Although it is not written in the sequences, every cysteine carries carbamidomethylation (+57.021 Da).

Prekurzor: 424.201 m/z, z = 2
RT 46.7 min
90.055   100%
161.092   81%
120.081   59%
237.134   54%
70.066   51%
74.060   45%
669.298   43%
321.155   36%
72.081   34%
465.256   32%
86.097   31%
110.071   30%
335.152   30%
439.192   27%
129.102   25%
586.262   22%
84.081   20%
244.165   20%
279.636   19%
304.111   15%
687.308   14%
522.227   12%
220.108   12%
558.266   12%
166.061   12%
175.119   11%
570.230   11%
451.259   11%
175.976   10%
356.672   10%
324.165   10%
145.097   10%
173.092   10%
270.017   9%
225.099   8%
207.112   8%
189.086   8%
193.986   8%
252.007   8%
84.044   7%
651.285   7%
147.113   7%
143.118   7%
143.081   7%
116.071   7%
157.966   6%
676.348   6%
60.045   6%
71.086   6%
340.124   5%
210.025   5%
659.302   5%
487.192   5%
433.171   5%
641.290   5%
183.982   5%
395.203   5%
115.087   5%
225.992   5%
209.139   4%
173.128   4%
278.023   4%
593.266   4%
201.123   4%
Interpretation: VHSDFTAA
Est. probability: 99%
Modified residues: none
Chemical formula: C37H54N10O13
Calculated monoisotopic mass: 846.3872 Da
Backbone bonds with an ion: 6 of 7
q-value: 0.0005
Peptide ends: one end was not made by the enzyme
Stretches of unproven order: V1-H2
Peak labels: imm S = 60.05; imm V = 72.08; imm T = 74.06; y1 = 90.06; imm H = 110.07; imm F = 120.08; y2-H2O = 143.08; int. TA-CO = 145.10; y2 = 161.09; int. TA = 173.09; a2 = 209.14; int. HS = 225.10; b2 = 237.13; b3 = 324.17; b6-H2O++ = 335.15; int. HSD = 340.12; b4 = 439.19; int. HSDF = 487.19; a5 = 558.27; b5 = 586.26; b6-H2O = 669.30; b6 = 687.31

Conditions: Organisms in this study: Homo sapiens and Mus musculus. The proteins underwent trypsin digestion. Mass spectrometer used: Q Exactive.